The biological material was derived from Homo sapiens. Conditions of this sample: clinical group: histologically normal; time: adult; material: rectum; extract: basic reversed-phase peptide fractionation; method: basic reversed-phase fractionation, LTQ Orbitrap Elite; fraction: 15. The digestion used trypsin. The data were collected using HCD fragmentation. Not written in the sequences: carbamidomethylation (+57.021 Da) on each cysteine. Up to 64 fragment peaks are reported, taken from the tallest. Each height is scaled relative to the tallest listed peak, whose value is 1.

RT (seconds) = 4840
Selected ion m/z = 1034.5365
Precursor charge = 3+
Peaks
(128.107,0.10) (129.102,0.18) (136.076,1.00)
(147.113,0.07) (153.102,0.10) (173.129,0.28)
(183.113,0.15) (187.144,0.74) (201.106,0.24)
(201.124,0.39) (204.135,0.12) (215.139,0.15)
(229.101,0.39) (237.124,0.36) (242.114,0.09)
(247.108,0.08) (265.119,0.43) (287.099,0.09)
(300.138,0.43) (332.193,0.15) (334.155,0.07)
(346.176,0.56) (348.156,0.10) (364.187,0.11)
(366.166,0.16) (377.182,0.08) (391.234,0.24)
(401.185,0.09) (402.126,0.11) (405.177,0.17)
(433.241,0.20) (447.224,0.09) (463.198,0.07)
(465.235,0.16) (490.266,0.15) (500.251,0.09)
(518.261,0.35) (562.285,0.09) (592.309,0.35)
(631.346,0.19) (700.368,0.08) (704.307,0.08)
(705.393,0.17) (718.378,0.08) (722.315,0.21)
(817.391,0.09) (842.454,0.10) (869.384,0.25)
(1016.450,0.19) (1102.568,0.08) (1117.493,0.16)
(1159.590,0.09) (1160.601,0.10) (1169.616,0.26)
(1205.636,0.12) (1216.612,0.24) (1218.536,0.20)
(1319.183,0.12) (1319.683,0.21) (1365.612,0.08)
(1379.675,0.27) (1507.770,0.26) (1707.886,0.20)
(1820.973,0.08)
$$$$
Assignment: VTYTPMAPGSYLISIKYGGPYHIGGSPFK
Certainty: very strong
Alternatives: n/a
Mods: none
Monoisotopic mass: 3100.5732 Da
Species: Homo sapiens
Stretches of unproven order: V1-T2, M6-A7, P8-L12, S14-I15, P20-Y21, G24-S26, P27-F28
Assignments:
y1-H2O	129.102
Imm-Y	136.076
y1	147.113
a2	173.129
b2-H2O	183.113
internal PM-CO	201.106
b2	201.124
internal PM	229.101
internal TY-CO	237.124
internal PGS	242.114
internal TY-H2O	247.108
internal TY	265.119
internal PMA	300.138
b3-H2O	346.176
internal TYT-H2O	348.156
b3	364.187
internal TYT	366.166
y3	391.234
internal TPMA	401.185
internal PGSY	405.177
b4-H2O	447.224
b4	465.235
y5-NH3	518.261
b5	562.285
y6	592.309
internal PGSYLI	631.346
y7	705.393
y8	842.454
y10	1102.568
y11	1159.590
y22-H2O^2	1160.601
y22^2	1169.616
y12	1216.612
y25^2	1319.183
y25^2+i	1319.683
y13	1379.675
y14	1507.770
y16	1707.886
y17	1820.973